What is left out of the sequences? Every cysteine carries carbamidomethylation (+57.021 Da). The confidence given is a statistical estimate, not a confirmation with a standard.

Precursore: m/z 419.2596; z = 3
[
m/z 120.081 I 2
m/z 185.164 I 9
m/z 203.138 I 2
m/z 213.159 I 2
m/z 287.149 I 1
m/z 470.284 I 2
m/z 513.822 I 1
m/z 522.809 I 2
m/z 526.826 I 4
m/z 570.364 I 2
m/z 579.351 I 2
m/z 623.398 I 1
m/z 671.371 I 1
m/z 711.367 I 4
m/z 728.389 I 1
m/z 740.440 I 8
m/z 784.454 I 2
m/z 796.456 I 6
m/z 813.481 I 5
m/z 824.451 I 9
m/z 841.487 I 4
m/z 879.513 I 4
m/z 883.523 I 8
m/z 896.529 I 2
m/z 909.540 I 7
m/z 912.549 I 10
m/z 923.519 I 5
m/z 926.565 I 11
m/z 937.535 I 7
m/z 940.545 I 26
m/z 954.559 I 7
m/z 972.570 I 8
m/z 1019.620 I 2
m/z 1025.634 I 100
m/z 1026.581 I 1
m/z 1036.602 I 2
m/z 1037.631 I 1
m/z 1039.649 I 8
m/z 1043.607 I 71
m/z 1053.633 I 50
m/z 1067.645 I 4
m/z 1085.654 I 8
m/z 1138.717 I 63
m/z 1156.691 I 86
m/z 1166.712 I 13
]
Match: VLFRGGPRGLLA
How sure: high
Alternatives: none
Mods: none
Monoisotopic mass: 1254.7561 Da
Precursor error: +0.7 ppm
Cleavages seen: 7 of 11
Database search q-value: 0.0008
From protein: Translocon-associated protein subunit alpha (SSR1, P43307)
Location: 19-30
Neutral mass: 1254.757 Da
Residues whose order the peaks leave open: F3-R4, G5-R8
Assigned peaks: 120.081 immonium F | 185.164 a2+ | 203.138 y2+ | 213.159 b2+ | 740.440 y8+ | 879.513 y9-NH3+ | 883.523 b8+ | 912.549 a9+ | 923.519 b9-NH3+ | 940.545 b9+ | 1025.634 a10+ | 1026.581 y10-NH3+ | 1036.602 b10-NH3+ | 1043.607 y10+ | 1053.633 b10+ | 1138.717 a11+ | 1156.691 y11+ | 1166.712 b11+

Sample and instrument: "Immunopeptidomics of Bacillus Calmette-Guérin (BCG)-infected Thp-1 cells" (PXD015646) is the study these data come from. Recorded for this sample: organism: Homo sapiens infected with Mycobacterium bovis BCG; strain: THP-1; material: macrophage-like cells (PMA-differentiated); treatment: infection with BCG-GFP; extract: HLA class I-bound peptides (W6/32 immunoprecipitation); fraction: pooled odd HPLC fractions. No protease digestion was performed before the peptides were measured. Tandem mass spectra were obtained on Orbitrap Fusion Lumos.